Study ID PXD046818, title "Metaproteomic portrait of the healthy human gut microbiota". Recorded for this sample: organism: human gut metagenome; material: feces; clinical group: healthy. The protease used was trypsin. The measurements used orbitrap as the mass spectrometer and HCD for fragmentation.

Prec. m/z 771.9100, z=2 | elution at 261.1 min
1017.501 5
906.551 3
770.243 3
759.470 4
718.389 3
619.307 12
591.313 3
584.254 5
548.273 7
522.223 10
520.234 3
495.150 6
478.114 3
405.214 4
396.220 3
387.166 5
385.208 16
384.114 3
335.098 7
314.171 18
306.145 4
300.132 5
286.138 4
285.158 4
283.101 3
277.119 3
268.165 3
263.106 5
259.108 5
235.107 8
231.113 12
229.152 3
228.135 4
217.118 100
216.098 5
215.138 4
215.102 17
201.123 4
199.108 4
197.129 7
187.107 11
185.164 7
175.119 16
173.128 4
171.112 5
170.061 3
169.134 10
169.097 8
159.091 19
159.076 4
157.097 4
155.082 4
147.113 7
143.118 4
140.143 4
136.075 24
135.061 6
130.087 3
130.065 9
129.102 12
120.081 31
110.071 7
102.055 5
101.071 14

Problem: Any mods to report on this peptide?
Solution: Modifications to report: none.

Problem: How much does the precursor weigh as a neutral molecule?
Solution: (m/z − 1.00728) × 2 = 1541.805 Da.

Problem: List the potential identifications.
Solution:
1. DVVAYAVQNGIPVPT (secure, 99%)

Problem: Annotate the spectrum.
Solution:
immonium Q: 101.071
y_1-H2O: 102.055
immonium Y: 136.075
VA-CO internal: 143.118
PV-CO internal: 169.134
VA internal: 171.112
a_2: 187.107
PV internal: 197.129
y_2-H2O: 199.108
b_2: 215.102
y_2: 217.118
VQ internal: 228.135
AY internal: 235.107
GIP internal: 268.165
NGI internal: 285.158
QNG internal: 300.132
AYA internal: 306.145
b_3: 314.171
b_4: 385.208
VAYA internal: 405.214
b_5: 548.273
a_6: 591.313
b_6: 619.307
b_10: 1017.501